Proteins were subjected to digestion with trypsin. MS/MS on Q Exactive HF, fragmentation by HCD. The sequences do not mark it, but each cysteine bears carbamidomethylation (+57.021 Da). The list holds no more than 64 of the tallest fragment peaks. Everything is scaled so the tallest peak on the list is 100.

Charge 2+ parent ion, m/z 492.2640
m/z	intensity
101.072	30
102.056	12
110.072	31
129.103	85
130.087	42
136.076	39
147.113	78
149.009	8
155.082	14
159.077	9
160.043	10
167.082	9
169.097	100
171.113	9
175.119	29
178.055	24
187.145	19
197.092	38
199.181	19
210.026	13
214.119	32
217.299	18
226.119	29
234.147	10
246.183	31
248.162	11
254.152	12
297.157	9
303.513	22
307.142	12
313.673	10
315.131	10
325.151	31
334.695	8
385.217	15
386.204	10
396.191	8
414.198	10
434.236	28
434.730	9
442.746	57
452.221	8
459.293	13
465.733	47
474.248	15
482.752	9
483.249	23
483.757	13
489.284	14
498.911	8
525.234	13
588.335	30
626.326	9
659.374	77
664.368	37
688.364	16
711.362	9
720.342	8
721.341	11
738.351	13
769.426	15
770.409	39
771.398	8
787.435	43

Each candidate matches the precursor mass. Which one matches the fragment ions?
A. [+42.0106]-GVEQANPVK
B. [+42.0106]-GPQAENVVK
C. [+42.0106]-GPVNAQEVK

The answer is B, [+42.0106]-GPQAENVVK. Totals of matched b and y ions: 4 for A, 12 for B and 7 for C.

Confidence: good
Peak annotations:
- y1, 147.113
- y2, 246.183
- y4, 459.293
- y5, 588.335
- y6, 659.374
- y7, 787.435
- y8²⁺, 442.746
- b2, 197.092
- b3, 325.151
- b4, 396.191
- b5, 525.234
- b7, 738.351
- y1-H2O, 129.103
- y1-NH3, 130.087
- y7-H2O, 769.426
- y7-NH3, 770.409
- y7-H2O²⁺, 385.217
- y8-NH3²⁺, 434.236
- b3-H2O, 307.142
- b7-H2O, 720.342
- a2, 169.097
- a3, 297.157
- parent-NH3²⁺, 483.757
- int. NV, 214.119
- int. PQ, 226.119
- int. AEN, 315.131
- int. AENV, 414.198
- immonium Q, 101.072
- immonium E, 102.056